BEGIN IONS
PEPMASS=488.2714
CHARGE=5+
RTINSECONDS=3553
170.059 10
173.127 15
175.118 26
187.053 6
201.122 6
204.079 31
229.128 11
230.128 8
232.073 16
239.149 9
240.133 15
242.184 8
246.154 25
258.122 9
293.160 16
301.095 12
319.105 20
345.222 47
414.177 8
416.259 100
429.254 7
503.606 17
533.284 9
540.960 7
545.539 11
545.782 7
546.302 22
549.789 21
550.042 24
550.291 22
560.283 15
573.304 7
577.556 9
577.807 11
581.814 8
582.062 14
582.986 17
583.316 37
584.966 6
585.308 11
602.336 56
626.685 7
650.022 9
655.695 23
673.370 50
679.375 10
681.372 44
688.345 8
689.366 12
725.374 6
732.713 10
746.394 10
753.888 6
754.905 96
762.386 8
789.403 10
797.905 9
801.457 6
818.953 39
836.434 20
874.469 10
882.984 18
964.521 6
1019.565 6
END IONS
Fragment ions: 175.118 (y1), 246.154 (y2), 345.222 (y3), 416.259 (y4), 602.336 (y5), 1019.565 (y9), 681.372 (y12++), 754.905 (y13++), 503.606 (y13+++), 818.953 (y14++), 546.302 (y14+++), 626.685 (y16+++), 655.695 (y17+++), 679.375 (y18+++), 732.713 (y19+++), 242.184 (b2), 560.283 (b5), 673.370 (b6), 882.984 (b15++), 229.128 (y2-NH3), 585.308 (y5-NH3), 293.160 (y5-NH3++), 746.394 (y13-NH3++), 874.469 (b15-NH3++), 173.127 (SL-CO internal), 201.122 (SL internal), 204.079 (C(cam)A-CO internal), 230.128 (AW-CO internal), 232.073 (C(cam)A internal), 258.122 (AW internal), 301.095 (C(cam)AS-H2O internal), 319.105 (C(cam)AS internal), 533.284 (FKAW internal)
Candidate peptides:
1. LKC(cam)ASLQKFGERAFKAWAVAR (confidence 0.99)
Mods: carbamidomethylation on C3; Calculated monoisotopic mass: 2436.3212 Da; Precursor mass error: -0.3 ppm; Share of listed intensity explained: 69%; Protein: Albumin (ALB, P02768); Residues: 222-242; Protein's organism: Homo sapiens; Order taken from the database: L1-K2, G10-R12, A13-K15

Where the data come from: Origin (species): Homo sapiens. Recorded for this sample: material: urine; method: MStern blot, Q Exactive, 75 min gradient, DDA. The protease used was trypsin. Fragmentation by HCD.